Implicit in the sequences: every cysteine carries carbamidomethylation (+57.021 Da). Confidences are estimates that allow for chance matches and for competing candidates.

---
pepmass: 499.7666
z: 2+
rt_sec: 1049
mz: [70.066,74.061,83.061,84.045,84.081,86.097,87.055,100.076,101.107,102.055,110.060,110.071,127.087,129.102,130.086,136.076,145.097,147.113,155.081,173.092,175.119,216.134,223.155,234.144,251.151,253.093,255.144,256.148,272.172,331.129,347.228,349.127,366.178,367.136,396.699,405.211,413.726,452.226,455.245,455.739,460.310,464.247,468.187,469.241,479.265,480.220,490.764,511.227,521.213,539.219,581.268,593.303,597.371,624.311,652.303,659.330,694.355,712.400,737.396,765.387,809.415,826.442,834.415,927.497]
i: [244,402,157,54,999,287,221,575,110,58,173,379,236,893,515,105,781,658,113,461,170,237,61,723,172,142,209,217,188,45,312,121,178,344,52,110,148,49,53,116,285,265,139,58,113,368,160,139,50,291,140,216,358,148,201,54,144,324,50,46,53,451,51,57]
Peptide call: ATNDHLLSK
Confidence: 99%
Not ruled out: none
Formula: C42H71N13O15; Precursor error: -0.6 ppm; Bond coverage: 8 of 8; Observed mass: 997.519 Da; Residues the ladder does not order: none
Peak annotations: 84.08 imm. K-NH3, 129.10 y1-H2O, 145.10 a2, 234.14 y2, 147.11 y1, 130.09 y1-NH3, 173.09 b2, 826.44 y7, 74.06 imm. T, 110.07 imm. H, 480.22 internal-NDHL, 597.37 y5, 367.14 internal-NDH, 712.40 y6, 347.23 y3, 539.22 b5, 86.10 imm. L/I, 460.31 y4, 464.25 y8^2+, 216.13 y2-H2O, 87.06 imm. N, 652.30 b6, 366.18 internal-DHL, 251.15 internal-HL, 490.76 prec-H2O^2+, 624.31 a6, 413.73 y7^2+, 253.09 internal-DH, 511.23 a5, 468.19 internal-TNDH, 455.74 y8-NH3^2+, 155.08 b2-H2O, 101.11 imm. K, 405.21 y7-NH3^2+, 223.16 internal-HL-CO, 927.50 y8, 455.25 y8-H2O^2+, 809.42 y7-NH3, 834.42 b8-H2O, 737.40 a7, 521.21 b5-H2O, 765.39 b7

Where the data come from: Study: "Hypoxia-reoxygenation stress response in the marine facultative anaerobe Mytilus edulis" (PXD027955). Organism: Mytilus edulis. The proteins underwent trypsin digestion. Recorded on Q Exactive.